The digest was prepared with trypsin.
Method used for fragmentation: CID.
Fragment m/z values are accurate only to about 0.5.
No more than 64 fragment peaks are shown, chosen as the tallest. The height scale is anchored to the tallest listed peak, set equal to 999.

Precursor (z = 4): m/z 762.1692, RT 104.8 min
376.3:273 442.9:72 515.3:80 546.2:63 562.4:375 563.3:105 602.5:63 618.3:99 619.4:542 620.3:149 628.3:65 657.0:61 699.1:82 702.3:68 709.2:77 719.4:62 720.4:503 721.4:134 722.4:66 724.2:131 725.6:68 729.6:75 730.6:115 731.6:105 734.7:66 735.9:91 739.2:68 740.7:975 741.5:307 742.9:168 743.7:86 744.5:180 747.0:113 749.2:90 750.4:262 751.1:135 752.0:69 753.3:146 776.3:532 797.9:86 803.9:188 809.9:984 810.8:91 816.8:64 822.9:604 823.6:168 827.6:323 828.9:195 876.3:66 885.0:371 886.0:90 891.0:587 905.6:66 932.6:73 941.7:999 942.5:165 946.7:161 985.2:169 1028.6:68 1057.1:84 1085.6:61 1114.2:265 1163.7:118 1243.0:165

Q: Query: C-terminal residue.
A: That is lysine (K).

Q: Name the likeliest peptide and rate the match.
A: {"[+229.1629]-TPVK[+229.1629]EPNSENVDISSGGGVTGWK[+229.1629]": "99%"}

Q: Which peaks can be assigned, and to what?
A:
941.7	b(13)^2+
619.4	y(3)
720.4	y(4)
562.4	y(2)
885.0	b(12)^2+
827.6	b(11)^2+
376.3	y(1)
1114.2	b(18)^2+
985.2	b(14)^2+
1243.0	b(21)^2+
620.3	y(3) M+1
721.4	y(4) M+1
1163.7	b(19)^2+
563.3	y(2) M+1
1057.1	b(16)^2+
932.6	b(13)-H2O^2+
442.9	b(4)^2+
1028.6	b(15)^2+
1085.6	b(17)^2+

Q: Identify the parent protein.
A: Ras-related protein Rab-10 (RAB10, P61026), residues 174 to 196.